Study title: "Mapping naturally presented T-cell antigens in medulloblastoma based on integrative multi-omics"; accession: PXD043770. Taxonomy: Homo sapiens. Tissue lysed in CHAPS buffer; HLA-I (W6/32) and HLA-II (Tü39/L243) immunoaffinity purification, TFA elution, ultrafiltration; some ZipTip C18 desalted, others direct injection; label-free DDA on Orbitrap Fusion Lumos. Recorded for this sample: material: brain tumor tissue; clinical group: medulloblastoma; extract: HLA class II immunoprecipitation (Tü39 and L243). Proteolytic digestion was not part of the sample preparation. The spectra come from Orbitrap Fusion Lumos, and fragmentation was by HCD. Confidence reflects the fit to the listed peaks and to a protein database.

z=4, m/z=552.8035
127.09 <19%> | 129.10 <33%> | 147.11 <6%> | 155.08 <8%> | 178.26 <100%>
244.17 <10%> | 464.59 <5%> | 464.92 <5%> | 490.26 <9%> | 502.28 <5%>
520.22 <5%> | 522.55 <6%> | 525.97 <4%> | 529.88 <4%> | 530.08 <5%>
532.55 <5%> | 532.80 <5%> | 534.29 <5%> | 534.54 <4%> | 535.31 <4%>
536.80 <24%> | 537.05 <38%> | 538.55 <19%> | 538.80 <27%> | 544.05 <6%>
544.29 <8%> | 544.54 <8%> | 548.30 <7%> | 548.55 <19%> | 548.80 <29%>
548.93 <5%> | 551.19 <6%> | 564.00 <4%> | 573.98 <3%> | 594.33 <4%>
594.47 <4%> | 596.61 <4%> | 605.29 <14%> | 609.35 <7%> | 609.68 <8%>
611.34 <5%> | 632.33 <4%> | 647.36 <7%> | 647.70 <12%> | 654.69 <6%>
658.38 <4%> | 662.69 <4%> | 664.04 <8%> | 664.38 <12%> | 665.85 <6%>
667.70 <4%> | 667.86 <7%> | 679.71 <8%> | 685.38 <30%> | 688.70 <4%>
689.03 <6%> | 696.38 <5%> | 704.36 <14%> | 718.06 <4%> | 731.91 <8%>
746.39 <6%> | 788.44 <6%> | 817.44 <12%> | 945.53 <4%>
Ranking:
1) GPNNHLLKNM(+15.99)KKIVDQNTK [0.99]
Mods: oxidation on M10
Elemental formula: C94H162N30O29S
Precursor error: +0.2 ppm
Matched intensity: 60%
Cleavages seen: 14 of 18
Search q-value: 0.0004
Order not shown by the fragments: N9-K11, Q16-T18
Assigned peaks:
| m/z | ion |
|---|---|
| 537.05 | parent-CH4SO^4 13C |
| 129.10 | y1-H2O |
| 685.38 | y17^3 |
| 548.80 | parent-NH3^4 13C |
| 538.80 | y18^4 13C |
| 536.80 | parent-CH4SO^4 |
| 548.55 | parent-NH3^4 |
| 538.55 | y18^4 |
| 127.09 | a2 |
| 704.36 | y6 |
| 605.29 | y5 |
| 817.44 | y7 |
| 647.70 | y16^3 13C |
| 490.26 | y4 |
| 609.68 | y15^3 13C |
| 155.08 | b2 |
| 731.91 | y12^2 |
| 667.86 | y11^2 |
| 647.36 | y16^3 |
| 548.30 | parent-H2O^4 |
| 609.35 | y15^3 |
| 147.11 | y1 |
| 746.39 | b7 |
| 788.44 | y13^2 |
| 464.92 | b12^3 13C |
| 502.28 | b13^3 |
| 464.59 | b12^3 |
| 696.38 | b12^2 |
| 520.22 | b5 |
| 945.53 | y8 |
| 525.97 | y13^3 |
| 535.31 | b14^3 |
| 632.33 | b11^2 |